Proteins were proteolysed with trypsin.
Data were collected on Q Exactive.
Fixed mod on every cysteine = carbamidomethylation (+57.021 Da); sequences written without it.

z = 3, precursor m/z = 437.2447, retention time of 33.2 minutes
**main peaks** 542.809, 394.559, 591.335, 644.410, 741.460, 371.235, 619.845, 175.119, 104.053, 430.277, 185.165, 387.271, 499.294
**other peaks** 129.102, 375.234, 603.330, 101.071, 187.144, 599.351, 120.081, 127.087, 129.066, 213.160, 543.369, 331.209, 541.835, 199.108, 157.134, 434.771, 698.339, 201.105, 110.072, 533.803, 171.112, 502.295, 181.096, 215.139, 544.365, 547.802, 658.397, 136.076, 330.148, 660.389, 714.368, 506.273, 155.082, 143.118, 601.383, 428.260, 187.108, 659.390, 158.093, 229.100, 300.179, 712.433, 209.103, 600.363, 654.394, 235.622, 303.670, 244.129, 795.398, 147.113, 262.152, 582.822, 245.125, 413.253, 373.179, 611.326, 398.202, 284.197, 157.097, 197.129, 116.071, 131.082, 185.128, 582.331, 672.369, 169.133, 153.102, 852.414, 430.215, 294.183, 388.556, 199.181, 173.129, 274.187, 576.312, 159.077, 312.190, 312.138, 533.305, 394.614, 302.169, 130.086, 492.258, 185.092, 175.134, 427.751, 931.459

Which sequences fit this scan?
AGPSERLPDLVR 99%

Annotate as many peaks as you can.
175.119 y1 +R, 274.187 y2 +V, 387.271 y3 +L, 502.295 y4 +D, 599.351 y5 +P, 300.179 y5++, 712.433 y6 +L, 434.771 y7++ +R, 499.294 y8++ +E, 542.809 y9++ +S, 591.335 y10++ +P, 394.559 y10+++, 619.845 y11++ +G, 129.066 b2 +AG, 158.093 y1-NH3, 533.803 y9-H2O++, 582.822 y10-NH3++, 101.071 a2